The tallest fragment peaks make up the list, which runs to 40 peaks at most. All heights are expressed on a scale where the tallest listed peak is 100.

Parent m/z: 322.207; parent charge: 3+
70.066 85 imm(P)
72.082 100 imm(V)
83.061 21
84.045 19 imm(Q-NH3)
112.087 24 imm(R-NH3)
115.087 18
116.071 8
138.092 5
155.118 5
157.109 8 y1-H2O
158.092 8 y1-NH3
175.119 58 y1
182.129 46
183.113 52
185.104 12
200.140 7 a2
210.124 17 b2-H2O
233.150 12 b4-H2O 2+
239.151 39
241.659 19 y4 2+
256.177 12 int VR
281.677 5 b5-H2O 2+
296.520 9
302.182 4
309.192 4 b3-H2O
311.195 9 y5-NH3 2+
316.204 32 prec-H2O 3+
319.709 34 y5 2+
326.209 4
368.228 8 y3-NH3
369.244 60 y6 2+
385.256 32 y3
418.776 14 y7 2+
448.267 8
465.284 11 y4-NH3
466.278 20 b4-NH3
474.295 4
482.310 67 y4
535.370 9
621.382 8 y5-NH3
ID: QVVRPPLR
Posterior probability: 99%
Other contenders: none found
Modified residues: none
Formula: C43H77N15O10
Matched intensity: 73%
Cleavages seen: 6 of 7
Stretches of unproven order: P6-L7

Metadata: The sample comes from Arabidopsis thaliana. The study follows Arabidopsis seed germination over 72 hours, from dry seed through 24, 36, 48, 60 and 72 hours after imbibition. It focuses on the heat-stable proteome, including late embryogenesis abundant proteins, alongside primary metabolites. Three biological replicates per time point were used for proteomics. Proteins were digested with trypsin. Run on Q Exactive HF, fragmented with HCD.